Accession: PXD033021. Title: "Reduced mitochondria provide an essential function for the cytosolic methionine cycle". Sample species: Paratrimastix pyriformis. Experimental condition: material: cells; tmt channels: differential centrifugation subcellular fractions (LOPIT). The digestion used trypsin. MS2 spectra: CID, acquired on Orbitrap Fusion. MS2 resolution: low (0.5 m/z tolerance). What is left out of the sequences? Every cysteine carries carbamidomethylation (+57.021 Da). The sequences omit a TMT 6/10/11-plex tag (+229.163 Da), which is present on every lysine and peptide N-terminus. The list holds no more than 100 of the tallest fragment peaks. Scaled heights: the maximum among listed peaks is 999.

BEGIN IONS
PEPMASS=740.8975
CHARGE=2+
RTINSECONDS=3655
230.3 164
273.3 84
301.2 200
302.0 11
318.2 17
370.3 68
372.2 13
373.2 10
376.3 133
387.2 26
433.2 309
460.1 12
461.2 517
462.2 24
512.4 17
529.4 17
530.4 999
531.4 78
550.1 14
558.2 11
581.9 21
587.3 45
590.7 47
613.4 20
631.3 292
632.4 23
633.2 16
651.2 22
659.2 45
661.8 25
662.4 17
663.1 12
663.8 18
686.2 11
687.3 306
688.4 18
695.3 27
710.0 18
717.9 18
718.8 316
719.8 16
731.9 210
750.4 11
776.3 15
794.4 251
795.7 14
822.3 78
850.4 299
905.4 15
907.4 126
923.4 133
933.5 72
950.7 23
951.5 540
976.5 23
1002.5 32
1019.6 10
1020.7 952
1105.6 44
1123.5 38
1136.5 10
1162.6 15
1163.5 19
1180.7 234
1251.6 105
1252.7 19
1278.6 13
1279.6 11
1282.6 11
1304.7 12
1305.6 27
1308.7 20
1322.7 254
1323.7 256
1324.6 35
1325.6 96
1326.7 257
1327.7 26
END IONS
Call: ACPEYTPGK
Reliability: 99%
Alternative assignments: none
Mods: only the fixed ones
Molecular formula: C60[13C]8H107N13[15N]2O19S
Intensity explained: 69%
Bond coverage: 7 of 8
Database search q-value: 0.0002
Observed mass: 1479.780 Da
Order not fixed by the main ion series: P7-G8
Matched peaks: 530.4 y3 or a3; 1020.7 y7; 951.5 b6; 461.2 b2; 433.2 y2 or a2; 687.3 b4; 850.4 b5; 631.3 y4; 794.4 y5; 1180.7 y8; 731.9 prec-H2O++; 301.2 b1; 376.3 y1; 923.4 y6; 273.3 a1; 933.5 b6-H2O; 590.7 y8++; 1105.6 b8; 1002.5 y7-H2O; 462.2 b2 13C; 632.4 y4 13C; 581.9 y8-H2O++; 688.4 b4 13C